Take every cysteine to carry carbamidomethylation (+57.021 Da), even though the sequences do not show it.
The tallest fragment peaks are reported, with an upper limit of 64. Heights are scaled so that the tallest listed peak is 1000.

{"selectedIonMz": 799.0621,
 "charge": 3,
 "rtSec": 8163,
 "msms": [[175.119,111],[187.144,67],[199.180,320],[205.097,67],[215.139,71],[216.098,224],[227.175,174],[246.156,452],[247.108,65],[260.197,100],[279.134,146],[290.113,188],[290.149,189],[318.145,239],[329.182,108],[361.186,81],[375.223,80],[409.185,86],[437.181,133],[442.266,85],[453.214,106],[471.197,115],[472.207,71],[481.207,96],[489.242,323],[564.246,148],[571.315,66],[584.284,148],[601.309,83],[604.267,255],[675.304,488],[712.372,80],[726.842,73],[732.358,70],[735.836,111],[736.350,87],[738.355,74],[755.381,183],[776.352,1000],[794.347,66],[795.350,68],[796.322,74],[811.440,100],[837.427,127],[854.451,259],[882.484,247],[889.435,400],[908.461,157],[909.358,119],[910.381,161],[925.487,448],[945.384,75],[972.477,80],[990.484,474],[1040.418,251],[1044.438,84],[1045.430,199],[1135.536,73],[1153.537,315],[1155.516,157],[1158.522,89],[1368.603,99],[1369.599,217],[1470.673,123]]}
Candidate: AFHDLK[Carbamyl]VAPGYYTLTADQDAR
Confidence in the match: 0.75
Alternative assignments: [Carbamyl]-AFHDLKVAPGYYTLTADQDAR [0.20]
From protein: Integrin beta-4 (ITGB4, P16144)
Residues: 910-930
Protein's organism: Homo sapiens
Assignments under the best match:
y1	175.119
internal TL-CO	187.144
internal TL	215.139
y2	246.156
internal PGY	318.145
y3	361.186
b4	471.197
internal PGYY	481.207
y4	489.242
b5	584.284
y5	604.267
y6	675.304
y13-H2O²⁺	726.842
b6-NH3	738.355
b6	755.381
y7	776.352
b7-NH3	837.427
b7	854.451
y8	889.435
b8-NH3	908.461
b8	925.487
y9-H2O	972.477
y9	990.484
y10-H2O	1135.536
y10	1153.537
y13	1470.673

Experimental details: Species: Homo sapiens. Recorded for this sample: strain: LoVo. The sample was digested using trypsin. Which fragmentation method? HCD.